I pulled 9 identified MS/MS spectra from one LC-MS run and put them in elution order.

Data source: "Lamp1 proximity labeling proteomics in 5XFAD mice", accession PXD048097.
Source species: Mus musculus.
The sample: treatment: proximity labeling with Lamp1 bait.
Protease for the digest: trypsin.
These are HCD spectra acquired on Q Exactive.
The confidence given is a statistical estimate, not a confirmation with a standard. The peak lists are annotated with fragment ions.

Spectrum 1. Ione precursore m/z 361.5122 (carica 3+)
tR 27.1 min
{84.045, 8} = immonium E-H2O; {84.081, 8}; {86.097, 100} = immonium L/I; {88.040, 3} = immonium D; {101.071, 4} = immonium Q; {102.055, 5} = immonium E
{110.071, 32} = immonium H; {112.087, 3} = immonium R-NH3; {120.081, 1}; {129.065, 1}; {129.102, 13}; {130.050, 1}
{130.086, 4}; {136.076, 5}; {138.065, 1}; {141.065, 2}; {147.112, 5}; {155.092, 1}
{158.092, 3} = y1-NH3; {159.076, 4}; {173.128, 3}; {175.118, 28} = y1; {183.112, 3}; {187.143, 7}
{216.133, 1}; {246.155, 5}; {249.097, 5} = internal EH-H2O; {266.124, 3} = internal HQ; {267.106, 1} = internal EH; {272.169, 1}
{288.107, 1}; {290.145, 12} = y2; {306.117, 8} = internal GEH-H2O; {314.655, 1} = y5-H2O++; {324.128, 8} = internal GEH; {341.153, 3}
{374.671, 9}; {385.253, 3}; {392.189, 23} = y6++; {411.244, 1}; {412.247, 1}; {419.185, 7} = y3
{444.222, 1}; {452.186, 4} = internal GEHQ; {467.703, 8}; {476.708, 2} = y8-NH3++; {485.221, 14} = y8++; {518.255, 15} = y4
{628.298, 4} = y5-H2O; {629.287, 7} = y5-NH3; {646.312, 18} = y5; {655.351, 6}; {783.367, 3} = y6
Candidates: {"IGEHQVEDR": "99%"}
Error: -0.4 ppm
Explained intensity: 76%
From protein: Synapsin-2 (Syn2, Q64332)
Organism: Mus musculus
Observed mass: 1081.515 Da
Peptide ends: one end was not made by the enzyme

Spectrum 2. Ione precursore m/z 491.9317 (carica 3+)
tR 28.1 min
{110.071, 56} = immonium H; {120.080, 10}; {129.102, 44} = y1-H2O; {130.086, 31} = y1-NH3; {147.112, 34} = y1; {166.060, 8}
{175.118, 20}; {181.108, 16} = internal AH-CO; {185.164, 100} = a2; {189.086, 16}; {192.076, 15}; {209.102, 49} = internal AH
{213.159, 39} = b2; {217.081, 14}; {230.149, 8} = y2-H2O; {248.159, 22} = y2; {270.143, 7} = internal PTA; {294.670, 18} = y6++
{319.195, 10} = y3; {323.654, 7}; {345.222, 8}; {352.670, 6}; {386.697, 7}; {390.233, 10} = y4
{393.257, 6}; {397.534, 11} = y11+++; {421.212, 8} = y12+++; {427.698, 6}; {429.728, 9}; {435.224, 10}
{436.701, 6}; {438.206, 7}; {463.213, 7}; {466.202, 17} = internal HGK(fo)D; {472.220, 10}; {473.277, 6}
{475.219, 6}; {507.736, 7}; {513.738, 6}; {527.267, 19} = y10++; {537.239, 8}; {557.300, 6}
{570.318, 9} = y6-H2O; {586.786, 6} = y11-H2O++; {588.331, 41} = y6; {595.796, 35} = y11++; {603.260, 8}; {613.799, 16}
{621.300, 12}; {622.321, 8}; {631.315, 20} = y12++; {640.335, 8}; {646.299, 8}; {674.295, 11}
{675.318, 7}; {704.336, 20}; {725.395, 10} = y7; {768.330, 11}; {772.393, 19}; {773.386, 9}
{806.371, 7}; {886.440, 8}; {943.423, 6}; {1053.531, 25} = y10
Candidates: {"VIAHGK(fo)DHPTAATK": "85%"}
Error: -0.2 ppm
Explained intensity: 64%
Observed mass: 1472.773 Da

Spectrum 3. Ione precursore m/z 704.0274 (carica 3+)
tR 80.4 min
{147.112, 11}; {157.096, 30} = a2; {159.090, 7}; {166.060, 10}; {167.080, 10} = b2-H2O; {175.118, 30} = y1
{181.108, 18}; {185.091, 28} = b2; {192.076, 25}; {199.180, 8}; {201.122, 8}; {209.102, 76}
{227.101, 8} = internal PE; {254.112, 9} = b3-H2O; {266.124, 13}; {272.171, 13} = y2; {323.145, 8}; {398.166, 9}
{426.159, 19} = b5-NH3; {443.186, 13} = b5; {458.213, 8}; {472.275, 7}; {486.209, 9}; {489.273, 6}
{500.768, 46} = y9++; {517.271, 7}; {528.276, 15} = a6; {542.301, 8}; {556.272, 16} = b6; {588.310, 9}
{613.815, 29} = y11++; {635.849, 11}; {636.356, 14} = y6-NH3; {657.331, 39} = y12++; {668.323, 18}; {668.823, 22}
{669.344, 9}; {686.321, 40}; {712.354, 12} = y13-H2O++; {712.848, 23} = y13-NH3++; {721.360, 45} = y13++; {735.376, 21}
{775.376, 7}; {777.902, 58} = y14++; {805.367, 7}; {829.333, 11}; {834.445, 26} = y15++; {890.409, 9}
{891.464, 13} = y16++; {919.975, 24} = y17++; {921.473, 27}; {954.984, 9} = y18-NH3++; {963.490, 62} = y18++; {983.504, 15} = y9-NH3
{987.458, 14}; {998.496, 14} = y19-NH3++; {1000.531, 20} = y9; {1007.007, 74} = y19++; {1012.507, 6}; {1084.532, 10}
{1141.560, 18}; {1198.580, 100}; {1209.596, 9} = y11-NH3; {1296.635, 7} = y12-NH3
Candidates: {"PSSGNLLQSPEPSYGPARPR": "99%"}
Error: +0.0 ppm
Explained intensity: 56%
From protein: Ras/Rap GTPase-activating protein SynGAP (Syngap1, F6SEU4)
Organism: Mus musculus
Observed mass: 2109.060 Da

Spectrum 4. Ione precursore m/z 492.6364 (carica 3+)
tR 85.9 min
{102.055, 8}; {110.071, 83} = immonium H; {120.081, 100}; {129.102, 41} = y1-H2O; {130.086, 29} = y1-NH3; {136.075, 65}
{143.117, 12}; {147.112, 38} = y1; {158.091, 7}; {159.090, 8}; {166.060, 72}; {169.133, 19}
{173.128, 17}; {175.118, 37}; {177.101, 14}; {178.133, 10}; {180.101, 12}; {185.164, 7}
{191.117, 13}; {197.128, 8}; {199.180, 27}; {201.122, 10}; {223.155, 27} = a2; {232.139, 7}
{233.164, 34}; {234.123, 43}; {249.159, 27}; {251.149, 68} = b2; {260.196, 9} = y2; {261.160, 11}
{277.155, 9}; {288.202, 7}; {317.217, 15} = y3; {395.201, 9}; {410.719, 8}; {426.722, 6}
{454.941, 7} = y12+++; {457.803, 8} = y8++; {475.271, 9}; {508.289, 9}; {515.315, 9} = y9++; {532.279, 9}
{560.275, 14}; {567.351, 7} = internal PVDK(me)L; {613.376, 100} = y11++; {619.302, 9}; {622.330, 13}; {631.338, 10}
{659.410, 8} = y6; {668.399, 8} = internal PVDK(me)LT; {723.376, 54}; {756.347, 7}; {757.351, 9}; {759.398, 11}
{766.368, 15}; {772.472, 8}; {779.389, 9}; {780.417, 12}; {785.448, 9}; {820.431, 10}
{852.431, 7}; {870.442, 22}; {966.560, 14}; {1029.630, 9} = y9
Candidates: {"IHPVDK(me)LTIQGLK": "85%"}
Error: +0.1 ppm
Explained intensity: 35%
From protein: Aconitate hydratase, mitochondrial (Aco2, Q99KI0)
Organism: Mus musculus
Observed mass: 1474.887 Da

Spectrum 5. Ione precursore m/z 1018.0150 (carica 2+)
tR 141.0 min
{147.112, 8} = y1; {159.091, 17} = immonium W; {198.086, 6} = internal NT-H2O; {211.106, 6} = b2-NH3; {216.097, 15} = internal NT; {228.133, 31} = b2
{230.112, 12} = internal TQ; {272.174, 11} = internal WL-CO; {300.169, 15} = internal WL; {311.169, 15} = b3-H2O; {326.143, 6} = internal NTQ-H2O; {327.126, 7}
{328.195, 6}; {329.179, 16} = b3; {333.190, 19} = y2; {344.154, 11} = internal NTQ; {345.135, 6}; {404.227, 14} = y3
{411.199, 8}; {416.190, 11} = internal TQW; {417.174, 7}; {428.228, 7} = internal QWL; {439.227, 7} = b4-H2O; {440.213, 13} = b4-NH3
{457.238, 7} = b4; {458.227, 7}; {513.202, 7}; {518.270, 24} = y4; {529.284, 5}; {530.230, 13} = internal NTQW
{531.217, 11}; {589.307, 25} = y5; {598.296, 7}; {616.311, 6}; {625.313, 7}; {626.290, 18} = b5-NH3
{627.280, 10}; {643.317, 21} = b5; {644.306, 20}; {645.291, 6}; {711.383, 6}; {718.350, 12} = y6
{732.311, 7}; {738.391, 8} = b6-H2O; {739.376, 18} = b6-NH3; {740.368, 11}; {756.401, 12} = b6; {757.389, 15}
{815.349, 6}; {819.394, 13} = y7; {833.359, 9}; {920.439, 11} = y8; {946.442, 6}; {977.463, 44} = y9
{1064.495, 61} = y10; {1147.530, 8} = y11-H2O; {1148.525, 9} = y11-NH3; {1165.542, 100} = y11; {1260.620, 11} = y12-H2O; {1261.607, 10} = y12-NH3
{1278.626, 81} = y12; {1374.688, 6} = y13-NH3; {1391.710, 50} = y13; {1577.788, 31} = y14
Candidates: {"INTQWLLTSGTTEANAWK picked at isotope +1": "90%"}
Explained intensity: 82%
From protein: Streptavidin (P22629)
Organism: Streptomyces avidinii
Observed mass: 2034.015 Da (M+1 peak)

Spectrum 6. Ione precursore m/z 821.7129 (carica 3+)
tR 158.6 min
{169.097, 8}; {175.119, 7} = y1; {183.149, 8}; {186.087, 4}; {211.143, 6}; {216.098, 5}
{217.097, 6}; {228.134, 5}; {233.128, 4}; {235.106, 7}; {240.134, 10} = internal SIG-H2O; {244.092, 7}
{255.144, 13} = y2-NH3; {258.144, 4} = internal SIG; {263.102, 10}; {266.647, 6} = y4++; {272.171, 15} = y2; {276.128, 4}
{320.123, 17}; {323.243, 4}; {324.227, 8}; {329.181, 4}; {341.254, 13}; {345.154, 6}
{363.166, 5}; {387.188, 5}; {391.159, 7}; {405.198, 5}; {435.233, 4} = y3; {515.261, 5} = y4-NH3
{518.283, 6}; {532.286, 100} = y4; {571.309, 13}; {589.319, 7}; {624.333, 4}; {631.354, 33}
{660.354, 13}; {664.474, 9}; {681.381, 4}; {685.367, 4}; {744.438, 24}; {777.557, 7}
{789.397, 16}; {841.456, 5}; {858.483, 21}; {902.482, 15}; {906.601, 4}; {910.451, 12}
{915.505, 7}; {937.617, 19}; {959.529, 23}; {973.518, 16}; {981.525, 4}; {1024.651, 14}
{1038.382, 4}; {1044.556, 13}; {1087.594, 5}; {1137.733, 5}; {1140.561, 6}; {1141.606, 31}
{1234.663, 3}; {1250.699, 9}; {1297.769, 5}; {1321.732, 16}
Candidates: {"SRC(cam)SSIGVQDSEFPDHQPYPR picked at isotope +1": "90%"}
Explained intensity: 24%
From protein: Disks large-associated protein 2 (Dlgap2, Q8BJ42)
Organism: Mus musculus
Observed mass: 2462.117 Da (M+1 peak)

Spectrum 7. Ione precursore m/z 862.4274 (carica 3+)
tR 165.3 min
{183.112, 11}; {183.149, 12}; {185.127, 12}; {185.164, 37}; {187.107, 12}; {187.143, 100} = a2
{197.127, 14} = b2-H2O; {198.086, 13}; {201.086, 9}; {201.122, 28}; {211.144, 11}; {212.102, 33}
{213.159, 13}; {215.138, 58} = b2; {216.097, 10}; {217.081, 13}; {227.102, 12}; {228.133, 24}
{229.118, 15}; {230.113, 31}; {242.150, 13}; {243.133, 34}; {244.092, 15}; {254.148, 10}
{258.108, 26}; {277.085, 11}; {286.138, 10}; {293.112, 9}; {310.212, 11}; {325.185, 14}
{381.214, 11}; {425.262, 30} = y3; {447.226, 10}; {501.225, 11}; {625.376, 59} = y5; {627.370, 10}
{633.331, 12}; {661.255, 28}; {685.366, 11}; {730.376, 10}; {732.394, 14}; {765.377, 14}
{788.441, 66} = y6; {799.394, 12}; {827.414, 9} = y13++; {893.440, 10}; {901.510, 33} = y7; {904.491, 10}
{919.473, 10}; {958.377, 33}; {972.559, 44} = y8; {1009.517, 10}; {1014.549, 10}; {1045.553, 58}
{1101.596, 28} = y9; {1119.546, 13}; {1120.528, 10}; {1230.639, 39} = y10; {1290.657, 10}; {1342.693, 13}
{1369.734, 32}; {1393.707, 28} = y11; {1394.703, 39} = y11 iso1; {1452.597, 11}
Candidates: {"TLTQEEVEM(ox)LYEEALYTVLHR picked at isotope +2": "98%"}
Explained intensity: 40%
From protein: BAI1-associated protein 3 (Baiap3, Q80TT2)
Organism: Mus musculus
Observed mass: 2584.260 Da (M+2 peak)

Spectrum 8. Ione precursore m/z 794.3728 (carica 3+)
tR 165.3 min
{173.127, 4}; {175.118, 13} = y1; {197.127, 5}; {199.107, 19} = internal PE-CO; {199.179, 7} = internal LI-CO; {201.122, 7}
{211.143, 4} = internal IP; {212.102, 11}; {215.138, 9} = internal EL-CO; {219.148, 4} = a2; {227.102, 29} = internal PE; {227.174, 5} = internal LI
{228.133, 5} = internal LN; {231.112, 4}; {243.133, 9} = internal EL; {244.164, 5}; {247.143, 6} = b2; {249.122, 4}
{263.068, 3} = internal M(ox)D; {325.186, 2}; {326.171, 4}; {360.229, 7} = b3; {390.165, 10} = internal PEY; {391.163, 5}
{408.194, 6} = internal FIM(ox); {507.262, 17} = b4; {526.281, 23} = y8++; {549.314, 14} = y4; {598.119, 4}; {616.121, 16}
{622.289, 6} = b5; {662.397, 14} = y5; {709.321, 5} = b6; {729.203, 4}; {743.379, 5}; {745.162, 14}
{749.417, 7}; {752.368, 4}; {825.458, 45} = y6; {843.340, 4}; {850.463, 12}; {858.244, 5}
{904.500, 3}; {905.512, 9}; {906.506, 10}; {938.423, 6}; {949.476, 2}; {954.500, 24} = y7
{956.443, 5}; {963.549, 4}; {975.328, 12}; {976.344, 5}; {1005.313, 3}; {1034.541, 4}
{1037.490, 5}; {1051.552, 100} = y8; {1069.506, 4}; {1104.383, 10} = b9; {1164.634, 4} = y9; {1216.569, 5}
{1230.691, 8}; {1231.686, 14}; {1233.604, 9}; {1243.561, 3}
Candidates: {"VFIM(ox)DSC(triox)DELIPEYLNFIR": "85%"}
Error: -0.0 ppm
Explained intensity: 63%
From protein: Heat shock protein HSP 90-beta (Hsp90ab1, P11499)
Organism: Mus musculus
Observed mass: 2380.097 Da

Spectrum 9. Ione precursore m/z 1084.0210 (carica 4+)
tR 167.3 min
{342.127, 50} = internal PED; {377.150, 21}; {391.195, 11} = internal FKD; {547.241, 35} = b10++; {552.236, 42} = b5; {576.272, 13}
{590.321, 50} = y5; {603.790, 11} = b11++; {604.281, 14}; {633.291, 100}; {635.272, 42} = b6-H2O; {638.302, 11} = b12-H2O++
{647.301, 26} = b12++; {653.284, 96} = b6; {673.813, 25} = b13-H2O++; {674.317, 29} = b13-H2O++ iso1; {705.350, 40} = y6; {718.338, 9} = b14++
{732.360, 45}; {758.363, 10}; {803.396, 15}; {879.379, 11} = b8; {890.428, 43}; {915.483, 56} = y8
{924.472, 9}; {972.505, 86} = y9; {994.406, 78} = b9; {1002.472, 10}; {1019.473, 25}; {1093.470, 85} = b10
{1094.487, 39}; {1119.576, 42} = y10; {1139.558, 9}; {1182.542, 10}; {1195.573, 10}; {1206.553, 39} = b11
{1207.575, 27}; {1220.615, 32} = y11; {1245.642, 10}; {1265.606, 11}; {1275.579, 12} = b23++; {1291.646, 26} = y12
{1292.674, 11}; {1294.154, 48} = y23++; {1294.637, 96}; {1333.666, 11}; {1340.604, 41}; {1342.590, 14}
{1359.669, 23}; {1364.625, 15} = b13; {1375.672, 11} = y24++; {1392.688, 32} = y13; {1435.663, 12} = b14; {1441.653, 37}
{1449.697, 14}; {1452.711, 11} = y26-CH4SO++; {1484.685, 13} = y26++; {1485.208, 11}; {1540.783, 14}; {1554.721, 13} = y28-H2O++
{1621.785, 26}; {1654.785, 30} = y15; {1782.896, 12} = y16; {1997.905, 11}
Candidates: {"HGEEVTPEDVLSAAM(ox)YPDVFAQFKDFTATFGPLDSLNTR picked at isotope +1": "90%", "HGEEVTPEDVLSAAM(ox)YPDVFAQ(deam)FKDFTATFGPLDSLNTR": "10%"}
Explained intensity: 61%
Observed mass: 4332.055 Da (M+1 peak)